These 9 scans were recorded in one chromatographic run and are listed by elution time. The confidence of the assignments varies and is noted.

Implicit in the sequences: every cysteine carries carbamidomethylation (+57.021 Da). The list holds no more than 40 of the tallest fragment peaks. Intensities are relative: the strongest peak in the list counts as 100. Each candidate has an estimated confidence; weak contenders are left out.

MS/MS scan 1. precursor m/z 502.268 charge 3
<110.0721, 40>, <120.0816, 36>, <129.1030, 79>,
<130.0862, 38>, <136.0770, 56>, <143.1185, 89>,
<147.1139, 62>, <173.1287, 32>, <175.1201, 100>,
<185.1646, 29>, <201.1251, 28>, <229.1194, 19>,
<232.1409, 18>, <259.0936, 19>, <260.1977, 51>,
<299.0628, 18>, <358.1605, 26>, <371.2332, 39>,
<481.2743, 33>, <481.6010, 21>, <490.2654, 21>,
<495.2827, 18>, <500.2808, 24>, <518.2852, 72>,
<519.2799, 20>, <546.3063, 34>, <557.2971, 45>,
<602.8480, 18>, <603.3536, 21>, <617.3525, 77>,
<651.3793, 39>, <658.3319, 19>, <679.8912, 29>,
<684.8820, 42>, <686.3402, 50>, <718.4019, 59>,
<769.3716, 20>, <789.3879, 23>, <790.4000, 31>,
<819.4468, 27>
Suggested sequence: LK[Methyl]DGEETTVEEIK
Match confidence: weak, 45%
Next best: LKDGE[Methyl]ETTVEEIK [very weak, 25%]; LKD[Methyl]GEETTVEEIK [very weak, 15%]
Organism: Homo sapiens
Assigned peaks (top candidate):
129.1030	y1-18
130.0862	y1-17
147.1139	y1
260.1977	y2
358.1605	int VEE
371.2332	b3
518.2852	y4
557.2971	b5
617.3525	y5
686.3402	b6
718.4019	y6
769.3716	b7-18
819.4468	y7

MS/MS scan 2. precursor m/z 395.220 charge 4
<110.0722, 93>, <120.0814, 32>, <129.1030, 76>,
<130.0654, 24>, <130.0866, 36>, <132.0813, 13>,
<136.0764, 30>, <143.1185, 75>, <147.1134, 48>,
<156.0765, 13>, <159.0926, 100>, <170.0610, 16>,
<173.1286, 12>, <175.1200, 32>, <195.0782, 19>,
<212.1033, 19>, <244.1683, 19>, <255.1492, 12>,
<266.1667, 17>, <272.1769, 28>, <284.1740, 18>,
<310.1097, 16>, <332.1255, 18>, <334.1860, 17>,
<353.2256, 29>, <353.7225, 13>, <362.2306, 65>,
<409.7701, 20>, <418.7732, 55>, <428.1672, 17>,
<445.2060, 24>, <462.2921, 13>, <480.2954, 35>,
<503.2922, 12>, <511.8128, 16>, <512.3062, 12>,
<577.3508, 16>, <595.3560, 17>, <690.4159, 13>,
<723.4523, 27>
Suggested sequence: NPDTQWITK[Methyl]PVHK
Match confidence: strong, 90%
Modifications: methylation on K9
Calculated mass: 1576.8362 Da
Organism: Homo sapiens
Assigned peaks:
110.0722	imm H
129.1030	y1-18
130.0866	y1-17
147.1134	y1
159.0926	imm W
195.0782	b2-17
212.1033	b2
244.1683	int TK[Methyl]
284.1740	y2
334.1860	int PVH
353.2256	y6-18(2+)
362.2306	y6(2+)
409.7701	y7-18(2+)
418.7732	y7(2+)
480.2954	y4
511.8128	y8(2+)
723.4523	y6

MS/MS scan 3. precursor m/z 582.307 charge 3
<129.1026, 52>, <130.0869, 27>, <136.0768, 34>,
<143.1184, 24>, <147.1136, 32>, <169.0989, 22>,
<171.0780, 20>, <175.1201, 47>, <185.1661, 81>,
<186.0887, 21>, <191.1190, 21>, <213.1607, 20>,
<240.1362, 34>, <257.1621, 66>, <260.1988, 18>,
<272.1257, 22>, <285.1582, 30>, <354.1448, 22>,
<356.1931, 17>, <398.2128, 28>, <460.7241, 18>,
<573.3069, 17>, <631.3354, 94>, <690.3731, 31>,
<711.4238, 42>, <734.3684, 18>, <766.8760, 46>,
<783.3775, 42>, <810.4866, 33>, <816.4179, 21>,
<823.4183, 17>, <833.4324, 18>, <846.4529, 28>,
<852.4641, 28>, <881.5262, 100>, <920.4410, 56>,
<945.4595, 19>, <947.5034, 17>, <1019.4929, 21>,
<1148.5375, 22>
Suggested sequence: VLGDVIEVHGK[Formyl]HEER
Match confidence: moderate, 80%
Assigned peaks:
175.1201	y1
185.1661	a2
213.1607	b2
272.1257	int GDV
460.7241	y7(2+)
766.8760	y13(2+)
783.3775	y6
823.4183	y14(2+)
920.4410	y7
1019.4929	y8
1148.5375	y9

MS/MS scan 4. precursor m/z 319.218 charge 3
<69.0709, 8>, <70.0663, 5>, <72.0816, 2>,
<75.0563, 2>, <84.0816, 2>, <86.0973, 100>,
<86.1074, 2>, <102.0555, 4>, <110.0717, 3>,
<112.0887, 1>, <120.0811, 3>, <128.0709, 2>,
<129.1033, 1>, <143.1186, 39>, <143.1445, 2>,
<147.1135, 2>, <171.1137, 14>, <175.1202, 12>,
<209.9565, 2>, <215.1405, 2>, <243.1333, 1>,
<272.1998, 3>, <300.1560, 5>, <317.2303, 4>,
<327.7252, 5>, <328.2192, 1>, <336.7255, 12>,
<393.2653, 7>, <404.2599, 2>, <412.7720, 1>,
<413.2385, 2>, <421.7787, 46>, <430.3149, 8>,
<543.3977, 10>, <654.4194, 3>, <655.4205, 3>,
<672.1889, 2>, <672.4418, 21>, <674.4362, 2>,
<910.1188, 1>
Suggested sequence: IGIEIIK[Methyl]R
Match confidence: strong, 90%
Modifications: methylation on K7
Calculated mass: 954.6226 Da
Organism: Homo sapiens
Assigned peaks:
86.0973	imm L/I
102.0555	imm E
112.0887	imm R-17
143.1186	a2
171.1137	b2
175.1202	y1
215.1405	int IE-28
243.1333	int IE
272.1998	y4(2+)
300.1560	int GIE
317.2303	y2
336.7255	y5(2+)
393.2653	y6(2+)
412.7720	y7-18(2+)
413.2385	b4
421.7787	y7(2+)
430.3149	y3
543.3977	y4
654.4194	y5-18
655.4205	y5-17
672.4418	y5

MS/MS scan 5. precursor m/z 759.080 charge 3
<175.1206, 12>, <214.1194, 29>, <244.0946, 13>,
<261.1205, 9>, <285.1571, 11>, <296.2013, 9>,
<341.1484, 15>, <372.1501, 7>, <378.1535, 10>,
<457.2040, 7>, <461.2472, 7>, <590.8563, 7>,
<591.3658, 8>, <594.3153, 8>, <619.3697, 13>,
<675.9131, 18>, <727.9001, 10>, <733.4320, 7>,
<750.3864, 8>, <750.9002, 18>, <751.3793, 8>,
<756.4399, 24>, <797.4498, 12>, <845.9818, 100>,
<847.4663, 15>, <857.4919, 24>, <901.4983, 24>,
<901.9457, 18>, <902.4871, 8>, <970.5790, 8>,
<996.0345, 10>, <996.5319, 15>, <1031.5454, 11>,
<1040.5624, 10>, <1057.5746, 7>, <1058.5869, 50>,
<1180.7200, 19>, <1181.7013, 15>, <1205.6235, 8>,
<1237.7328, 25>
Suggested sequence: VNAGDQPGADLGPLITPQAK[Dimethyl]ER
Match confidence: strong, 85%
Modifications: dimethylation on K20
Calculated mass: 2274.1968 Da
Organism: Homo sapiens
Assigned peaks:
175.1206	y1
214.1194	b2
244.0946	int DQ
285.1571	b3
341.1484	int DQP
372.1501	int AGDQ
457.2040	b5
590.8563	y10(2+)
619.3697	y11(2+)
675.9131	y12(2+)
733.4320	y13(2+)
756.4399	y6
797.4498	y15(2+)
845.9818	y16(2+)
857.4919	y7
901.4983	y17-17(2+)
970.5790	y8
996.0345	y19(2+)
996.5319	y19(2+) 13C
1031.5454	y20(2+)
1180.7200	y10
1237.7328	y11

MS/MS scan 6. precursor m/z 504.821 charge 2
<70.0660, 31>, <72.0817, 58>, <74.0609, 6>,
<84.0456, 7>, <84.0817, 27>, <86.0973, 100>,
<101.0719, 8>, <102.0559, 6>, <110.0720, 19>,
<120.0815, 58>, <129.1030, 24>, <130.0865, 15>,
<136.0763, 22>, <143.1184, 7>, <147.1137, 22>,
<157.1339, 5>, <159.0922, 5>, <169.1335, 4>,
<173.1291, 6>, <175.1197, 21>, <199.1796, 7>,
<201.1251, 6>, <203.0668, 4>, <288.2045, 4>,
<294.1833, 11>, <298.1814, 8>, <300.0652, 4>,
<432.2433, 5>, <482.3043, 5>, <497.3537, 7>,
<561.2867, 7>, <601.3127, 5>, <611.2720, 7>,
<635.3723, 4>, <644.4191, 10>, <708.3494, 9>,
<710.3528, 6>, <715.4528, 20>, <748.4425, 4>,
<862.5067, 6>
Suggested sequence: [Dimethyl]-KIGGIFAFK
Match confidence: weak, 55%
Next best: K[Dimethyl]IGGIFAFK [very weak, 30%]
Organism: Homo sapiens
Assigned peaks (top candidate):
84.0817	imm K-17
86.0973	imm L/I
120.0815	imm F
129.1030	y1-18
130.0865	y1-17
147.1137	y1
157.1339	b1
294.1833	y2
497.3537	b5
644.4191	b6
715.4528	b7
862.5067	b8

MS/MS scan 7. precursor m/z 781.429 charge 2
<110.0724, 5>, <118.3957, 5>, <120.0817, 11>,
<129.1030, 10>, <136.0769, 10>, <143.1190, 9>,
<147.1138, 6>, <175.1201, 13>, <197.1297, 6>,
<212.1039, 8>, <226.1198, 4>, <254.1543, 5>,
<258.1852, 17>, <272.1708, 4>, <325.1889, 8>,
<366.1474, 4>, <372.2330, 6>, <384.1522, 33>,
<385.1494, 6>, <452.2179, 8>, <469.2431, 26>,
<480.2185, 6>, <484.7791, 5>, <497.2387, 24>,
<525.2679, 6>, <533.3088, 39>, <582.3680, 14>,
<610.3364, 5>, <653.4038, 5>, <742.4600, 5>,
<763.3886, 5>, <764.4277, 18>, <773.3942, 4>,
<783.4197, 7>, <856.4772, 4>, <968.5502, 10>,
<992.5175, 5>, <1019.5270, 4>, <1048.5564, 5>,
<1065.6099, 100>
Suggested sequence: DPNGLPPEAQK[Formyl]IVR
Match confidence: very weak, 35%
Assigned peaks:
175.1201	y1
212.1039	int PN
366.1474	b4-18
384.1522	b4
469.2431	a5
484.7791	y8(2+)
497.2387	b5
533.3088	y9(2+)
742.4600	y6
968.5502	y8
1065.6099	y9

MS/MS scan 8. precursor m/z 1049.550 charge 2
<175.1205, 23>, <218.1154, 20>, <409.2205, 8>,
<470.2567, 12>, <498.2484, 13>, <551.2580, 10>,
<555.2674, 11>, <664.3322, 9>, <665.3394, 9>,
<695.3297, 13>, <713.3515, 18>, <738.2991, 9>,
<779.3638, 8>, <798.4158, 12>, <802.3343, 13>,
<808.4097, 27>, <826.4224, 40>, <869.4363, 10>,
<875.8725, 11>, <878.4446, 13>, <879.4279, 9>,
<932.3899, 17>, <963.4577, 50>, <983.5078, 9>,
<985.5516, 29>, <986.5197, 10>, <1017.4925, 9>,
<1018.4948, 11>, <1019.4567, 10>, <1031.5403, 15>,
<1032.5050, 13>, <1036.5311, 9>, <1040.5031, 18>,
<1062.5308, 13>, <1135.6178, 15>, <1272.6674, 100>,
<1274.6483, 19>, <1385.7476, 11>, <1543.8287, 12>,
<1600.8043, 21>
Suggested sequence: FGK[Formyl]HGGTIPIVPTAEFQDR
Match confidence: very weak, 20%
Next best: [Formyl]-FGKHGGTIPIVPTAEFQDR [very weak, 15%]
Assigned peaks (top candidate):
175.1205	y1
470.2567	a4
498.2484	b4
555.2674	b5
695.3297	b7-18
808.4097	b8-18
826.4224	b8
869.4363	y16(2+)
963.4577	y8
1062.5308	y9
1135.6178	b11
1272.6674	y11
1385.7476	y12
1543.8287	y14
1600.8043	y15

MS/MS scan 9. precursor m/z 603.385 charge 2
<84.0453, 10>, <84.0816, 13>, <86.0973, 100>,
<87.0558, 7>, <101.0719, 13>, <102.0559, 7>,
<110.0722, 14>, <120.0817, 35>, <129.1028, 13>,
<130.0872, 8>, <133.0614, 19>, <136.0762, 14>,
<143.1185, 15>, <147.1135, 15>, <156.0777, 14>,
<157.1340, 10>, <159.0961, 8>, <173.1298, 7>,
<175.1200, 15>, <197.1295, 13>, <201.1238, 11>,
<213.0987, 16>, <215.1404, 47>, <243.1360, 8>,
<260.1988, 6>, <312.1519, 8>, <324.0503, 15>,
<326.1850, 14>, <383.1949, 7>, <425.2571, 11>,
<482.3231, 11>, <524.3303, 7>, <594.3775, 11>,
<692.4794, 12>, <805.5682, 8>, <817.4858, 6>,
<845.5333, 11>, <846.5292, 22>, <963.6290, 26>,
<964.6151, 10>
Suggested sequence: EISAILK[Dimethyl]YLK
Match confidence: strong, 85%
Modifications: dimethylation on K7
Calculated mass: 1204.7431 Da
Organism: Homo sapiens
Assigned peaks:
84.0453	imm E-18
84.0816	imm K-17
86.0973	imm L/I
102.0559	a1
129.1028	y1-18
130.0872	y1-17
136.0762	imm Y
147.1135	y1
173.1298	int IS-28
201.1238	int IS
215.1404	a2
243.1360	b2
260.1988	y2
312.1519	b3-18
383.1949	b4-18
482.3231	y8(2+)
594.3775	p-18(2+)
692.4794	y5
805.5682	y6
963.6290	y8

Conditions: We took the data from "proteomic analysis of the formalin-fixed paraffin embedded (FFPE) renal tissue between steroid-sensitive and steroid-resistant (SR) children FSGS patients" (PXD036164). Sample origin: Homo sapiens. Sample details: material: kidney biopsy, formalin-fixed paraffin-embedded; clinical group: focal segmental glomerulosclerosis (children). For digestion, trypsin was used. MS instrument: Q Exactive HF | fragmentation: HCD.